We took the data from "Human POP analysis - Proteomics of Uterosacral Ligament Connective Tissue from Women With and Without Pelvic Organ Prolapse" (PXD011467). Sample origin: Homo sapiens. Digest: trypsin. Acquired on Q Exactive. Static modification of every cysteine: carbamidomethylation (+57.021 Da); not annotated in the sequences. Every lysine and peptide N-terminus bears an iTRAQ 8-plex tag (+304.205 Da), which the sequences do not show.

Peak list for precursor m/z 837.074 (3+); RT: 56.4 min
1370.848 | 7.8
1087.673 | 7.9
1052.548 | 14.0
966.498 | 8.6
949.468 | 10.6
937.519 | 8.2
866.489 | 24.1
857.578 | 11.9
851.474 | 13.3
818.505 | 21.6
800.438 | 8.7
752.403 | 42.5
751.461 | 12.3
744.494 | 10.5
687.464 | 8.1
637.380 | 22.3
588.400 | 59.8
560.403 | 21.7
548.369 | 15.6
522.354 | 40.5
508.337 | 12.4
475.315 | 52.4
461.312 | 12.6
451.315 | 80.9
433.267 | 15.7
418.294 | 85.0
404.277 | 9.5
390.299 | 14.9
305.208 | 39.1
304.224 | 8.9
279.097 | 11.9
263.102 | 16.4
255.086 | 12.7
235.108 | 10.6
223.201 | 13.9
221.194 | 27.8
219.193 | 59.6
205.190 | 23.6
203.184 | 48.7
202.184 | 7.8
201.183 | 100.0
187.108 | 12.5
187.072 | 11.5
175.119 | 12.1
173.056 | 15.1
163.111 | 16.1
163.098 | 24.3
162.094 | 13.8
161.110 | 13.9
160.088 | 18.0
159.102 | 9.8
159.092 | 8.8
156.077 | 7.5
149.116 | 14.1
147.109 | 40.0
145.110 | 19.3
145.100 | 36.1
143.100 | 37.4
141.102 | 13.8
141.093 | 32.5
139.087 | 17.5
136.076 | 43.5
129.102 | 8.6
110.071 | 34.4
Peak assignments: 451.315 is y1 +K | 522.354 is y2 +A | 637.380 is y3 +D | 752.403 is y4 +D | 851.474 is y5 +V | 966.498 is y6 +D | 418.294 is b1 +L | 475.315 is b2 +G | 588.400 is b3 +I | 751.461 is b4 +Y | 866.489 is b5 +D | 937.519 is b6 +A | 1052.548 is b7 +D | 949.468 is y6-NH3 | 390.299 is a1 | 560.403 is a3 | 136.076 is Y immonium | 305.208 is whole tag
Call: LGIYDADGDGDFDVDDAK, 0.99
Share of listed intensity explained: 40% | Bond coverage: 13 of 17 | Measured neutral mass: 2508.200 Da